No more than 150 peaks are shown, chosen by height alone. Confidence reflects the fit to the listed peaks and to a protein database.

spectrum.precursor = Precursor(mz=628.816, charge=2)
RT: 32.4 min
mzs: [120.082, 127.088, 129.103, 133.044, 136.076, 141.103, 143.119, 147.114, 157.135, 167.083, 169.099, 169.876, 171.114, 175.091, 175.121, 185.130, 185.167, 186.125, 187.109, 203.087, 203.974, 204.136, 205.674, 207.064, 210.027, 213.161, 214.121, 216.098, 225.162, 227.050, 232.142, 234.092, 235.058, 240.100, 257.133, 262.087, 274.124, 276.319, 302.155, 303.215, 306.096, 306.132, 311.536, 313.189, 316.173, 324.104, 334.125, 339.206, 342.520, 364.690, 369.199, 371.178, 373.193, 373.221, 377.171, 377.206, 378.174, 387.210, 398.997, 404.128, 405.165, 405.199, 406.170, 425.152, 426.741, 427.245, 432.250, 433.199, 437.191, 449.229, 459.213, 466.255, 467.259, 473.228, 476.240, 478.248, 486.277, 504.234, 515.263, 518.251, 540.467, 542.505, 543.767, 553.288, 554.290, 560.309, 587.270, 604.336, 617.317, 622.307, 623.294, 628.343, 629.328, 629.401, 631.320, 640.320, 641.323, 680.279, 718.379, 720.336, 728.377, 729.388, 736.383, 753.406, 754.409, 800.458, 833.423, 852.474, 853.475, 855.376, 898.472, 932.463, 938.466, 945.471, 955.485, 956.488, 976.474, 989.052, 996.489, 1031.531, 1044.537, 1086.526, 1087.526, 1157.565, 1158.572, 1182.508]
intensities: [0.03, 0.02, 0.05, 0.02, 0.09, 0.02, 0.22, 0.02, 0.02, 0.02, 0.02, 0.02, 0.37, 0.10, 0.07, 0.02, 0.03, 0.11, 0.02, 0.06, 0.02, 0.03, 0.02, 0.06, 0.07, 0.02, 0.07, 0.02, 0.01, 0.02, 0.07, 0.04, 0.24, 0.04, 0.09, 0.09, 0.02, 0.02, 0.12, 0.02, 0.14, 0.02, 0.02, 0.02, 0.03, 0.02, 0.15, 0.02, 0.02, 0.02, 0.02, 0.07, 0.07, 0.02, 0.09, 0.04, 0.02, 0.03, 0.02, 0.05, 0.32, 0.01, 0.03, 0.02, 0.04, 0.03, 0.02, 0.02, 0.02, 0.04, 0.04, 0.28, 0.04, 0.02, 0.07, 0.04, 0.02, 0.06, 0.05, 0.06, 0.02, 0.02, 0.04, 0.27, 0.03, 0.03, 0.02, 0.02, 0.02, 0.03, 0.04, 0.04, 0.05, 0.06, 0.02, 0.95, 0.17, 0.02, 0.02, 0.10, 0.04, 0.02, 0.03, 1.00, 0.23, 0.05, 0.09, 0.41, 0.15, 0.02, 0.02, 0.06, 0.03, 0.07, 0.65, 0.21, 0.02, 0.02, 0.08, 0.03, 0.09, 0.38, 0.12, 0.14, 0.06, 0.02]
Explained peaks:
175.121	y(1) +R
232.142	y(2) +G
369.199	y(3) +H
466.255	y(4) +P
553.288	y(5) +S
640.320	y(6) +S
753.406	y(7) +L
377.206	y(7)++
852.474	y(8) +V
426.741	y(8)++
955.485	y(9) +C
478.248	y(9)++
1086.526	y(10) +M
543.767	y(10)++
1157.565	y(11) +A
171.114	b(2) +VA
302.155	b(3) +M
405.165	b(4) +C
504.234	b(5) +V
617.317	b(6) +L
449.229	y(4)-NH3
622.307	y(6)-H2O
623.294	y(6)-NH3
736.383	y(7)-NH3
938.466	y(9)-NH3
143.119	a(2)
377.171	a(4)
476.240	a(5)
175.091	int. AM-CO
185.167	int. VL-CO
203.087	int. AM
207.064	int. MC-CO
213.161	int. VL
235.058	int. MC
306.096	int. AMC
316.173	int. CVL
334.125	int. MCV
378.174	a(4) 13C
406.170	b(4) 13C
427.245	y(8)++ 13C
467.259	y(4) 13C
554.290	y(5) 13C
641.323	y(6) 13C
754.409	y(7) 13C
853.475	y(8) 13C
956.488	y(9) 13C
1087.526	y(10) 13C
1158.572	y(11) 13C
Peptide matches:
#1 VAMCVLSSPHGR (high)
Formula: C52H89N17O15S2; Explained intensity: 74%; Bond coverage: 11 of 11; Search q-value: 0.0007; Order not shown by the fragments: none

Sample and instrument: Proteolytic enzyme: trypsin. Spectra were acquired by HCD fragmentation; the instrument was Orbitrap Exploris 480.